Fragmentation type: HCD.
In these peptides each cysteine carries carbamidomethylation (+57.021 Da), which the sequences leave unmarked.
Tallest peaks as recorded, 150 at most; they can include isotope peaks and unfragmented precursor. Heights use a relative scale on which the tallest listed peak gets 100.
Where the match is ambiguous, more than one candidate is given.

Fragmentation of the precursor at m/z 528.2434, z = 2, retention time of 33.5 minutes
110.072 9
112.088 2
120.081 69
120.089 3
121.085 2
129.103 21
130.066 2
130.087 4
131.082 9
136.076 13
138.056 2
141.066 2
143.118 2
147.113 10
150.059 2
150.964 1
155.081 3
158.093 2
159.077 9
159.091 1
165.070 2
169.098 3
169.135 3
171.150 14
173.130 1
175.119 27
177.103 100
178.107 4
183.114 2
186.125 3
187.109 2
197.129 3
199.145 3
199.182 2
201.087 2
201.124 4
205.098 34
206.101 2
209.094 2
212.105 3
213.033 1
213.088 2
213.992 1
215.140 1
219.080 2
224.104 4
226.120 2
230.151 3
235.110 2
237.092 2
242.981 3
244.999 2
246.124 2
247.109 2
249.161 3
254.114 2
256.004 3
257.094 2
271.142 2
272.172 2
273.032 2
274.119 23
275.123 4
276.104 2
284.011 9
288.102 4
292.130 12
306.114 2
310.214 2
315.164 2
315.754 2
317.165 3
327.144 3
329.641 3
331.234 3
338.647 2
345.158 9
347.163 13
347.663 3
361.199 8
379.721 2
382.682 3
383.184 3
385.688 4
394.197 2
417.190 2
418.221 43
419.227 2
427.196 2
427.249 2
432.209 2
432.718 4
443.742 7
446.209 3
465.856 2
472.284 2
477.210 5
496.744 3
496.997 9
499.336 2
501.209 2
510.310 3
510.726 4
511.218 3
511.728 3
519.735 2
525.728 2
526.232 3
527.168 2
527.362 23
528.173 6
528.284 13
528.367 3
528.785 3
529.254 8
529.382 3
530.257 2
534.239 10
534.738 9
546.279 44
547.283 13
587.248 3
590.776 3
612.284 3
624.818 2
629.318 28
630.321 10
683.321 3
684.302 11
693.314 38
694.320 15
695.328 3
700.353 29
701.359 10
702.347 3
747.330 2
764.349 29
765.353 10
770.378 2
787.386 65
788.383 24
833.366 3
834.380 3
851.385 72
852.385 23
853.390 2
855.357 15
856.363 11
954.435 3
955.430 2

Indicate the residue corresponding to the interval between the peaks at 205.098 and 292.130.
The residue matching the gap of 87.032 is serine (S), residue mass 87.032.

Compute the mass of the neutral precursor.
Subtract 1.00728 from the m/z and multiply the result by 2: 1054.472 Da.

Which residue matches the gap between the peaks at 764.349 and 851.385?
That is a gap of 87.036, so it matches serine (S) (residue mass 87.032).

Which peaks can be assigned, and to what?
Imm-R-NH3 = 112.088, Imm-F = 120.081, Imm-F isotope = 121.085, SA-CO internal = 131.082, SA-H2O internal = 141.066, y(1)-NH3+ = 158.093, SA internal = 159.077, Imm-W = 159.091, y(1)+ = 175.119, a(2)+ = 177.103, a(2)+ isotope = 178.107, b(2)+ = 205.098, b(2)+ isotope = 206.101, AM[Oxidation] internal = 219.080, FS internal = 235.110, b(3)-H2O+ = 274.119, b(3)-H2O+ isotope = 275.123, M[Oxidation]Q internal = 276.104, SAM[Oxidation]-H2O internal = 288.102, b(3)+ = 292.130, SAM[Oxidation] internal = 306.114, y(5)-CH4SO++ = 315.164, y(5)-NH3++ = 338.647, b(4)-H2O+ = 345.158, y(5)++ = 347.163, y(5)++ isotope = 347.663, y(2)+ = 361.199, y(6)++ = 382.682, y(6)++ isotope = 383.184, y(7)-H2O++ = 417.190, y(3)+ = 418.221, y(3)+ isotope = 419.227, y(4)+ = 546.279, y(4)+ isotope = 547.283, y(5)-CH4SO+ = 629.318, y(5)-CH4SO+ isotope = 630.321, y(5)+ = 693.314, y(5)+ isotope = 694.320, y(5)+ 2nd isotope = 695.328, y(6)-CH4SO+ = 700.353, y(6)-CH4SO+ isotope = 701.359, y(6)-NH3+ = 747.330, y(6)+ = 764.349, y(6)+ isotope = 765.353, y(7)-CH4SO+ = 787.386, y(7)-CH4SO+ isotope = 788.383, y(7)+ = 851.385, y(7)+ isotope = 852.385, y(7)+ 2nd isotope = 853.390

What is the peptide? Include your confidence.
GFSAM[Oxidation]QGWR, probability 0.99

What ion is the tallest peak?
The ion at m/z 177.103 is a(2)+, corresponding to the first 2 residues (GF), charge 1+, minus CO.

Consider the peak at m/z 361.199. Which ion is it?
m/z 361.199 corresponds to y(2)+, i.e. the last 2 residues (WR), charge 1+.

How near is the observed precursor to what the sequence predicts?
Computed m/z 528.2400, giving +6.4 ppm error.

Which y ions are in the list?
y1, y2, y3, y4, y5, y6 and y7.